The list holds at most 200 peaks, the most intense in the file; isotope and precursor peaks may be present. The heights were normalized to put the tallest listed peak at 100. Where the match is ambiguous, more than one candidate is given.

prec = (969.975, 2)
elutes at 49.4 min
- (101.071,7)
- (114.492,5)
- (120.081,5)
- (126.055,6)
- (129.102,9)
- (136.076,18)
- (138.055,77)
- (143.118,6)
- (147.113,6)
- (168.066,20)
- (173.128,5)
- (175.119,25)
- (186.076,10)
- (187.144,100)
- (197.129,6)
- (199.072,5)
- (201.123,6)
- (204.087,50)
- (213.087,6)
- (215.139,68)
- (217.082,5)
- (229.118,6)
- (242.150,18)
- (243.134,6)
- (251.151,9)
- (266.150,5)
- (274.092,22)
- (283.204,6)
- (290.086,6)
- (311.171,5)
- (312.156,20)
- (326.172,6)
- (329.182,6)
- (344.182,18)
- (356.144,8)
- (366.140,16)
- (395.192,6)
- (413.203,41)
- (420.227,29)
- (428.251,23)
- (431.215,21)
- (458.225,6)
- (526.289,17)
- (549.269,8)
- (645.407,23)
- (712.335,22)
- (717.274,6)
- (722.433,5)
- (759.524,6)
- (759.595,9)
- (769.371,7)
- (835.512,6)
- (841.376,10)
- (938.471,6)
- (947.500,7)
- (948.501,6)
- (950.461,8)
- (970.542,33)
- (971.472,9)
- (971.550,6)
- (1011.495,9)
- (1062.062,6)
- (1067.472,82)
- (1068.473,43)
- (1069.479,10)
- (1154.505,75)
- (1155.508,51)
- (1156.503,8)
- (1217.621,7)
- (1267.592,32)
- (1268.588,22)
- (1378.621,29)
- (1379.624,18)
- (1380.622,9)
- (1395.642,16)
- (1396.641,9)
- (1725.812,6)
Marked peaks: {"147.11": "y(1)", "420.23": "y(3)", "549.27": "y(4)", "712.34": "y(5)", "841.38": "y(6)", "1067.47": "y(8)", "1154.51": "y(9)", "1267.59": "y(10)", "1395.64": "y(11)", "215.14": "b(2)", "344.18": "b(3)", "431.22": "b(4)", "129.10": "y(1)-H2O", "1378.62": "y(11)-NH3", "197.13": "b(2)-H2O", "326.17": "b(3)-H2O", "413.20": "b(4)-H2O", "526.29": "b(5)-H2O", "187.14": "a(2)", "173.13": "int SI-CO", "199.07": "int ES-H2O", "201.12": "int SI", "217.08": "int ES", "242.15": "int IQ", "243.13": "int IE", "311.17": "int SIQ-H2O", "329.18": "int SIQ", "356.14": "int PEE", "458.23": "int ESIQ", "101.07": "immonium Q", "136.08": "immonium Y", "1068.47": "y(8) isotope", "1069.48": "y(8) 2nd isotope", "1155.51": "y(9) isotope", "1156.50": "y(9) 2nd isotope", "1268.59": "y(10) isotope", "1379.62": "y(11)-NH3 isotope", "1380.62": "y(11)-NH3 2nd isotope", "1396.64": "y(11) isotope"}
Sequence: TIESIQLSPEEYEC(cam)LK, 99%
Molecular formula: C84H135N19O31S
Monoisotopic mass: 1937.9292 Da
Share of listed intensity explained: 64%
Protein match: Mitochondrial ribonuclease P catalytic subunit (PRORP, O15091)
Residues: 354-369
Species: Homo sapiens
Stretches of unproven order: T1-I2, P9-E10, C14-L15

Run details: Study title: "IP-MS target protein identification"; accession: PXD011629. For digestion, trypsin was used. Tandem mass spectra were obtained by HCD.